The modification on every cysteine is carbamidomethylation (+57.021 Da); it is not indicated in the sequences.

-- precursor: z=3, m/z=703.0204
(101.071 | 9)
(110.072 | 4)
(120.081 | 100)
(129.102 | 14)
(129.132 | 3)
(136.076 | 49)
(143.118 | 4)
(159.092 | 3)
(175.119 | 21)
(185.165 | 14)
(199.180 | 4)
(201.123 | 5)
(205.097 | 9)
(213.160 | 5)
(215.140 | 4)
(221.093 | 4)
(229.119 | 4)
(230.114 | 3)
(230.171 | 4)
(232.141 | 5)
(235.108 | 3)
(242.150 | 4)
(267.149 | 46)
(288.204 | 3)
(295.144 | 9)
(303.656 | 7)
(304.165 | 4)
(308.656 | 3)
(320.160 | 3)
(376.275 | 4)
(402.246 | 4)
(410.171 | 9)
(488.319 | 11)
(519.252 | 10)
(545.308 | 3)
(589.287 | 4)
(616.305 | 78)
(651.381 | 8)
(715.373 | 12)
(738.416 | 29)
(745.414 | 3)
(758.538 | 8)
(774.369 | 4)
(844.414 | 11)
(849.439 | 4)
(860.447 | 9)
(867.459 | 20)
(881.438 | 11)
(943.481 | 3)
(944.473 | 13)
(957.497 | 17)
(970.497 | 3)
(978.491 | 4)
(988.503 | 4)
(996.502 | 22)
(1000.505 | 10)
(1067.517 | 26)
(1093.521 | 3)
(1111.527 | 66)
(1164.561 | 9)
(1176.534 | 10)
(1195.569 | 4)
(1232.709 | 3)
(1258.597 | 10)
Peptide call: LLDM(ox)ADVAVYGVEVPGTEGR (0.98)
Mods: oxidation on M4 | Chemical formula: C91H147N23O32S | Theoretical neutral mass: 2106.0303 Da | Precursor error: +4.3 ppm | Source protein: Long-chain fatty acid transport protein 4 (SLC27A4, Q6P1M0) | Stretches of unproven order: L1-D3, M4-V7, A8-V9, G16-E18
Assignments: 136.08 -> Imm-Y, 175.12 -> y1, 199.18 -> a2, 232.14 -> y2, 308.66 -> y6++, 320.16 -> internal VYG, 519.25 -> y5, 589.29 -> y17+++, 616.31 -> y6, 715.37 -> y7, 774.37 -> b7, 844.41 -> y8, 943.48 -> y9, 944.47 -> b9, 1000.51 -> y10, 1164.56 -> b11
Probably co-isolated: FFDEESYSLLR (2+, m/z 703.34): 288.20 -> y2, 295.14 -> b2, 410.17 -> b3, 488.32 -> y4, 651.38 -> y5, 738.42 -> y6, 867.46 -> y7, 996.50 -> y8, 1111.53 -> y9, 1258.60 -> y10

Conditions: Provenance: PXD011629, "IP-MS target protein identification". Conditions of this sample: material: SDS-PAGE gel band of immunoprecipitate; treatment: immunoprecipitation with monoclonal antibody; extract: antibody pull-down, in-gel digest. The protein sample was treated with trypsin for digestion. Fragmented by HCD.